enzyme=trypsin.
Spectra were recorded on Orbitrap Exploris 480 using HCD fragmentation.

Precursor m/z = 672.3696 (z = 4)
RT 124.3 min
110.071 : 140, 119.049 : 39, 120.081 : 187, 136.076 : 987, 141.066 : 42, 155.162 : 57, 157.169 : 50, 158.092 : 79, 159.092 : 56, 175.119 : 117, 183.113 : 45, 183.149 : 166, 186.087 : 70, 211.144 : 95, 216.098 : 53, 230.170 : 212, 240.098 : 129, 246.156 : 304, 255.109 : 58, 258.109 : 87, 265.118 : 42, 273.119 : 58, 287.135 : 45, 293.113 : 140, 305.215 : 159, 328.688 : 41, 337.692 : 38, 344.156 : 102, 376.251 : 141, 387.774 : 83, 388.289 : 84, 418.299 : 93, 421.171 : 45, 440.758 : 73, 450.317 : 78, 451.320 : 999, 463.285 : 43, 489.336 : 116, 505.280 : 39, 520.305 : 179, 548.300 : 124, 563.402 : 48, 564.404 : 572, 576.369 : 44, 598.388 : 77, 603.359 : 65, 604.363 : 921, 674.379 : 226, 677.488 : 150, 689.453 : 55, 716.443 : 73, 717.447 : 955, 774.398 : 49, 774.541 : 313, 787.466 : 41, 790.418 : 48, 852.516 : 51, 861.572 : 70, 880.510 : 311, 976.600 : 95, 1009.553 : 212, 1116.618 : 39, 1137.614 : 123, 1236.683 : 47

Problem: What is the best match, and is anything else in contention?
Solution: [+304.2071]-AIDIYEQVGTNAMDSPLLK[+304.2071]
How sure: 99%

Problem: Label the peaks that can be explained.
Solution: imm. Y = 136.076, NA-CO internal = 158.092, PL-CO internal = 183.149, NA internal = 186.087, PL internal = 211.144, TN internal = 216.098, EQ-H2O internal = 240.098, GTN-H2O internal = 255.109, EQ internal = 258.109, YE-CO internal = 265.118, GTN internal = 273.119, TNA internal = 287.135, YE internal = 293.113, cleaved tag = 305.215, GTNA internal = 344.156, b1 = 376.251, y4++ = 387.774, YEQ internal = 421.171, y1 = 451.320, b2 = 489.336, y2 = 564.404, a3 = 576.369, b3 = 604.363, y3 = 677.488, a4 = 689.453, b4 = 717.447, y4 = 774.541, a5 = 852.516, y5 = 861.572, b5 = 880.510, y6 = 976.600, b6 = 1009.553, b7 = 1137.614, b8 = 1236.683

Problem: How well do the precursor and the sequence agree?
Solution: Compared with the calculated m/z (672.3709), the error amounts to -1.9 ppm.

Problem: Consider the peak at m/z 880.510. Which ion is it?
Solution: The ion observed at m/z 880.510 is b5. It represents the first 5 residues (AIDIY), charge 1+.

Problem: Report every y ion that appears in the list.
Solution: y1, y2, y3, y4, y5 and y6.

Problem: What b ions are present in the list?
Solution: b1, b2, b3, b4, b5, b6, b7 and b8.